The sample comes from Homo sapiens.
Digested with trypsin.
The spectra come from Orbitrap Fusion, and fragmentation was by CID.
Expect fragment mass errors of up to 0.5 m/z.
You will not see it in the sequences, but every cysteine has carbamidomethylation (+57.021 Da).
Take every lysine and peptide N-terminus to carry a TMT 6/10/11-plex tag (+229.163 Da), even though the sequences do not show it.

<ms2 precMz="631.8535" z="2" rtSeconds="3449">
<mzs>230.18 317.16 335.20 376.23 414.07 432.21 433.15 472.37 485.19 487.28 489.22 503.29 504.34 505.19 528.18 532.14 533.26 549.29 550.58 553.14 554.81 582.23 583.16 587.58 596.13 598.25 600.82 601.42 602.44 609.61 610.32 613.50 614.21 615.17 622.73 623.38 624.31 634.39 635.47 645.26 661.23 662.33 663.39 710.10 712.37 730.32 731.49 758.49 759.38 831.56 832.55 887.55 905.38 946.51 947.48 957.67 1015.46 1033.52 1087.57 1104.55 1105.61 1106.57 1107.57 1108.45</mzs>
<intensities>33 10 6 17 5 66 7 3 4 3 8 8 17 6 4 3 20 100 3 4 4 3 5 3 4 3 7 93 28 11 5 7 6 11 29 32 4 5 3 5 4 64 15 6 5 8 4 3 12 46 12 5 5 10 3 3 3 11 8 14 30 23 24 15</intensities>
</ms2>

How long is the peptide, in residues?
The peptide has 7 residues.

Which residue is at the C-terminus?
K, lysine.

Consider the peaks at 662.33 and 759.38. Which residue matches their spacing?
The residue mass of proline (P) is 97.05, which matches the gap of 97.05.

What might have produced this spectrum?
  SDTEPQK 99%

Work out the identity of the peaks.
317.16,b1+
376.23,y1+
432.21,b2+
433.15,b2+ iso1
487.28,y2-NH3+
504.34,y2+
533.26,b3+
601.42,y3+
602.44,y3+ iso1
622.73,parent-H2O++
662.33,b4+
663.39,b4+ iso1
712.37,y4-H2O+
730.32,y4+
731.49,y4+ iso1
759.38,b5+
831.56,y5+
832.55,y5+ iso1
887.55,b6+
946.51,y6+
947.48,y6+ iso1